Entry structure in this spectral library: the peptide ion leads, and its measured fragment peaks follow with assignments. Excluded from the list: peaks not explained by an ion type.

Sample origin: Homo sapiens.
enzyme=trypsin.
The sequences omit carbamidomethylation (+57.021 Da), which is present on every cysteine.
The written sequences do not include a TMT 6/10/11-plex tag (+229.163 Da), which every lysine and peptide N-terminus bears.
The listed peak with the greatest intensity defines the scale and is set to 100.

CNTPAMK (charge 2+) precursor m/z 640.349
230.17 [100%] [whole tag] 362.21 [10%] [a1] 376.28 [27%] [y1] 390.20 [9%] [b1] 504.24 [26%] [b2] 507.32 [8%] [y2] 577.30 [11%] [a3] 605.29 [14%] [b3]
675.41 [54%] [y4] 773.38 [8%] [b5]
ID confidence: very likely, 95%

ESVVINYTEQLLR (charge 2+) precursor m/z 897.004
158.09 [19%] [y1-NH3] 175.12 [90%] [y1] 230.17 [69%] [whole tag] 271.18 [17%] [y2-NH3] 331.22 [28%] [a1] 359.21 [88%] [b1] 446.24 [81%] [b2] 517.32 [27%] [a3]
529.35 [18%] [y4] 545.31 [85%] [b3] 644.38 [100%] [b4] 757.47 [36%] [b5] 871.51 [58%] [b6] 1034.59 [25%] [b7] 1036.55 [22%] [y8] 1149.62 [28%] [y9]
1248.70 [30%] [y10] 1434.80 [28%] [y12]
ID confidence: near certain, 99%

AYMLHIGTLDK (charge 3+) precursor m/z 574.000
110.07 [100%] [imm H] 230.17 [20%] [whole tag] 376.28 [26%] [y1] 423.23 [4%] [b5++] 464.27 [14%] [b2] 491.30 [8%] [y2] 567.32 [4%] [a3] 595.31 [45%] [b3]
708.40 [50%] [b4] 744.45 [4%] [y5-H2O] 762.45 [17%] [y5]
ID confidence: near certain, 99%

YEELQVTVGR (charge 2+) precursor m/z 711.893
101.07 [12%] [imm Q] 112.09 [17%] [imm R-NH3] 136.08 [5%] [imm Y] 158.09 [22%] [y1-NH3] 175.12 [52%] [y1] 183.11 [9%] [VT-H2O internal] 201.12 [10%] [VT internal] 215.11 [23%] [y2-NH3]
230.17 [100%] [whole tag] 232.14 [15%] [y2] 242.15 [11%] [LQ internal] 259.09 [6%] [EE internal] 314.18 [10%] [y3-NH3] 331.21 [11%] [y3] 353.18 [3%] [ELQ-H2O internal] 354.17 [3%] [EEL-H2O internal]
365.24 [22%] [a1] 371.19 [7%] [ELQ internal] 372.18 [3%] [EEL internal] 393.23 [28%] [b1] 415.23 [4%] [y4-NH3] 432.26 [16%] [y4] 494.28 [13%] [a2] 500.24 [4%] [EELQ internal]
522.28 [33%] [b2] 531.32 [11%] [y5] 623.32 [15%] [a3] 642.36 [5%] [y6-NH3] 651.32 [86%] [b3] 659.38 [13%] [y6] 702.89 [8%] [parent-H2O++] 736.41 [8%] [a4]
764.40 [62%] [b4] 772.47 [33%] [y7] 864.47 [12%] [a5] 883.50 [4%] [y8-H2O] 892.46 [91%] [b5] 901.51 [29%] [y8] 991.53 [25%] [b6] 1012.54 [5%] [y9-H2O]
1030.55 [35%] [y9] 1074.57 [21%] [b7-H2O] 1092.58 [16%] [b7]
ID confidence: near certain, 99%